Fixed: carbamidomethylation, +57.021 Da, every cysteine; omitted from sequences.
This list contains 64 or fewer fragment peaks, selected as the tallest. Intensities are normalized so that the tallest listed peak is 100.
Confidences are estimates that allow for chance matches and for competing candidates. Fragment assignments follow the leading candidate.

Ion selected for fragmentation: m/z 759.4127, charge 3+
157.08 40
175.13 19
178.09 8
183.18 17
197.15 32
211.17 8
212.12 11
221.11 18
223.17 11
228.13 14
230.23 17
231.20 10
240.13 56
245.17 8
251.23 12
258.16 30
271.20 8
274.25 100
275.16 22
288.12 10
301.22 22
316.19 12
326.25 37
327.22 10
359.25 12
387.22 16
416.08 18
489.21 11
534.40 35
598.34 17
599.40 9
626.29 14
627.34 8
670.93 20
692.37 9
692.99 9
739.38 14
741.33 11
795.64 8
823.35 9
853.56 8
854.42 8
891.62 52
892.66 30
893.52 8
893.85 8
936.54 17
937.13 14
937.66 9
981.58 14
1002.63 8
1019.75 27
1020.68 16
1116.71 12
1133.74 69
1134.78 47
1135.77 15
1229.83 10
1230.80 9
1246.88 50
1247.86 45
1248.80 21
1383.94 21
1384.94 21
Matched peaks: {"1133.74": "y(9)", "240.13": "b(2)-H2O", "891.62": "y(7)", "1246.88": "y(10)", "1134.78": "y(9) iso1", "1247.86": "y(10) iso1", "157.08": "b(1)", "534.40": "y(4)", "258.16": "b(2)", "892.66": "y(7) iso1", "1019.75": "y(8)", "1384.94": "y(11) iso1", "1383.94": "y(11)", "175.13": "y(1)", "230.23": "a(2)", "936.54": "y(15)²⁺ or b(15)-H2O²⁺", "1020.68": "y(8) iso1", "387.22": "y(3) or b(3)-H2O", "1116.71": "y(9)-NH3", "288.12": "y(2)", "692.37": "y(11)²⁺", "271.20": "y(2)-NH3", "1002.63": "y(8)-NH3 or a(8)"}
Putative peptide: [+43.0058]-LTFPLDYHLNQPFIFVLR (confidence 0.85)
Mass error: +0.4 ppm
Matched intensity: 51%
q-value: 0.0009
Measured neutral mass: 2275.216 Da
Stretches of unproven order: F3-Y7, P12-I14, F15-V16

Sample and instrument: The digest was prepared with trypsin. The experiment used HCD for fragmentation. The fragment scans are low resolution (about ±0.5 m/z).